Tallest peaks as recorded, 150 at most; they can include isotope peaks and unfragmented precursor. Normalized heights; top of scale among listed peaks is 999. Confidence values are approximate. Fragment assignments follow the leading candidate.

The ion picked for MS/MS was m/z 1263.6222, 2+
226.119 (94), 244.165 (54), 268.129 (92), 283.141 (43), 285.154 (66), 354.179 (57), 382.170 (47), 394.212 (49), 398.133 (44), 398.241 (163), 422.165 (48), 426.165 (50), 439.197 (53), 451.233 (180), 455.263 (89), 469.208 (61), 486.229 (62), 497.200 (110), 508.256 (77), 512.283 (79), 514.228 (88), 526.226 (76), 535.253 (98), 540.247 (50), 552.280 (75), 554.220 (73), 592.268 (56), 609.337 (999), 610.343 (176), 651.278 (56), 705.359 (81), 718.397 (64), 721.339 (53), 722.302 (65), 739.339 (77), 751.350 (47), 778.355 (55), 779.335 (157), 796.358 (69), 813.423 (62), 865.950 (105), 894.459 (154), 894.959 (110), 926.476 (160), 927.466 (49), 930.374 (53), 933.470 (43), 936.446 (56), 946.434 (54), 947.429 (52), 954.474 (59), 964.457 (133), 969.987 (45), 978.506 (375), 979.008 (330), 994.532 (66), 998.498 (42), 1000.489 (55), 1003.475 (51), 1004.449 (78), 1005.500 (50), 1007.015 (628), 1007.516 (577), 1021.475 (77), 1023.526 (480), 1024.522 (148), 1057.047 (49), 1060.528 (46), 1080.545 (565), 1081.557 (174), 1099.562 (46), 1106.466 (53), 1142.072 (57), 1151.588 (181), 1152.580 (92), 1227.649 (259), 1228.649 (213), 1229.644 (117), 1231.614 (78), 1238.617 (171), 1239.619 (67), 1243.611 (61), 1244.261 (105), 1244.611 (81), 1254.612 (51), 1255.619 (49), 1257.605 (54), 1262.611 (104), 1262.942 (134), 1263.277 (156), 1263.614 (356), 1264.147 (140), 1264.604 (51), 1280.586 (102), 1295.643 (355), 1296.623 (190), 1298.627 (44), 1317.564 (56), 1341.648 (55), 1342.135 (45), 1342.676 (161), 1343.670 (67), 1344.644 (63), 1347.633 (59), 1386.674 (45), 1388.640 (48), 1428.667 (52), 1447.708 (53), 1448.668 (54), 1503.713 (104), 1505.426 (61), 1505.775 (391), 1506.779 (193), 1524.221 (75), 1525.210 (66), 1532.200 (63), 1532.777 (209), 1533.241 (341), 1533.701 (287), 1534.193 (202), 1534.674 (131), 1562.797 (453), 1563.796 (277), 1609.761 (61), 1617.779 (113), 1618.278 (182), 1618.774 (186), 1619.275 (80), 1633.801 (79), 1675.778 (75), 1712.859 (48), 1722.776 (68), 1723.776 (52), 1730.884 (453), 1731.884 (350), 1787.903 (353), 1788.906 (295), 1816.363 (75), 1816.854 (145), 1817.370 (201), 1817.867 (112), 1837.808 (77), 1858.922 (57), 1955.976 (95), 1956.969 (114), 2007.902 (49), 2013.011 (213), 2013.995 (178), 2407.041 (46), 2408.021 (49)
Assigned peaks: no ion series assigned
Proposed peptide: no confident match

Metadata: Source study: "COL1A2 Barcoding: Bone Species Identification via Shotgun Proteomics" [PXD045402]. Sample conditions: material: bone; organism: Xiphias gladius (swordfish); extract: EDTA-decalcified, heat-gelatinized collagen, trypsin digest. The protease here was trypsin. The instrument in this experiment was Q Exactive; ions were fragmented by HCD.